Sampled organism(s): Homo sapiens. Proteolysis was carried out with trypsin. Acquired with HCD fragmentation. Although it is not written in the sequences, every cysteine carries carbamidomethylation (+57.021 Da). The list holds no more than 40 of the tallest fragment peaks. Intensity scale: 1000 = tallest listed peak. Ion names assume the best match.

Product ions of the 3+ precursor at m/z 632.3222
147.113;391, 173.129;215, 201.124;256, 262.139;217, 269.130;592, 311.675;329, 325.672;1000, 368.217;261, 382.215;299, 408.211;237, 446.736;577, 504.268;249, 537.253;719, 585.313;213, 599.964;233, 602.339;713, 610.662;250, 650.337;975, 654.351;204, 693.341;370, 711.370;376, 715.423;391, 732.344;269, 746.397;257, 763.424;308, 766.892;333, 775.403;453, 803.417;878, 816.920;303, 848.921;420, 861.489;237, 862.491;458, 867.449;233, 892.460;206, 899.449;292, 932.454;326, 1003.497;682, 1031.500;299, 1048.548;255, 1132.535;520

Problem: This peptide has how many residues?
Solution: 16 amino acid residues.

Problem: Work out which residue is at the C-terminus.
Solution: Lysine [K].

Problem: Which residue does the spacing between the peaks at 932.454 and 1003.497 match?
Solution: Subtraction gives 71.043, which matches the residue mass of alanine (A) (71.037).

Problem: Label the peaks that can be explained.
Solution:
y1: 147.113
y4: 504.268
y6: 746.397
y7: 803.417
y8: 932.454
y9: 1003.497
y10: 1132.535
b3: 408.211
b4: 537.253
b4^2+: 269.130
b5: 650.337
b5^2+: 325.672
b6: 763.424
b6^2+: 382.215
b7: 892.460
b7^2+: 446.736

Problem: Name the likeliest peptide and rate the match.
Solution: (carb)-RAHELIEAEGIEDIEK
Posterior probability: 99%

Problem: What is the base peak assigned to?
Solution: The peak at m/z 325.672 comes from b5^2+, that is, the first 5 residues (RAHEL), charge 2+.

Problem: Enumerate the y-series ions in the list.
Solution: y1, y4, y6, y7, y8, y9 and y10.

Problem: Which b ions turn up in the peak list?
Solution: b3, b4, b5, b6 and b7.